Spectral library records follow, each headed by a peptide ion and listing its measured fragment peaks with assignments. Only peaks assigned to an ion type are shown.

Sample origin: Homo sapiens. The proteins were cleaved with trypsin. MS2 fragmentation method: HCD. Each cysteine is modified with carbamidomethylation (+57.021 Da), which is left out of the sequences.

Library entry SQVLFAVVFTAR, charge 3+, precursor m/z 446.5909
120.081 295 imm(F)
158.093 39 y1-NH3+
175.120 145 y1+
185.164 38 int. VL-CO
213.160 33 int. VL
216.098 211 b2+
219.114 31 int. FA
219.149 106 int. VF-CO
229.131 48 y2-NH3+
247.144 18 int. VF
247.642 22 y4++
261.160 22 int. LF
288.166 19 y5-H2O++
315.168 146 b3+
330.180 25 y3-NH3+
332.198 37 int. LFA
347.205 330 y3+
360.230 43 int. VLF
410.242 49 b4-H2O+
428.243 51 b4+
431.267 36 int. VLFA
476.261 30 y4-H2O+
477.248 70 y4-NH3+
494.273 999 y4+
557.310 33 b5-H2O+
575.322 106 b5+
593.340 646 y5+
628.345 80 b6-H2O+
646.357 113 b6+
692.408 127 y6+
745.420 44 b7+
763.440 31 y7+
Certainty: high, 99%